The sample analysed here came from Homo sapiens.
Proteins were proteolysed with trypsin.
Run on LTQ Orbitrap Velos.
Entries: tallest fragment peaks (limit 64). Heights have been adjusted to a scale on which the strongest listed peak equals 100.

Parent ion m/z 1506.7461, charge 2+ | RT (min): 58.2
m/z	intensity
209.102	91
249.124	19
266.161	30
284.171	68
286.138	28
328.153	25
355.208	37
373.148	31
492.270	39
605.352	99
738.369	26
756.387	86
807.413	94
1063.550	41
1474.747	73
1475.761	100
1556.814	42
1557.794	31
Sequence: VADALTNAVAHVDDM[+15.9949]PNALSALSDLHAHK 90%
Calculated monoisotopic mass: 3011.4771 Da | Share of listed intensity explained: 78% | Bonds covered: 8 of 28 | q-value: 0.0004 | Observed mass: 3011.478 Da
Peaks accounted for:
| m/z | ion |
|---|---|
| 209.102 | int AH |
| 266.161 | y2-H2O |
| 284.171 | y2 |
| 286.138 | b3 |
| 355.208 | y3 |
| 492.270 | y4 |
| 605.352 | y5 |
| 738.369 | b8-H2O |
| 756.387 | b8 |
| 807.413 | y7 |
| 1063.550 | b11 |
| 1474.747 | prec-CH4SO(2+) |
| 1556.814 | y15-CH4SO |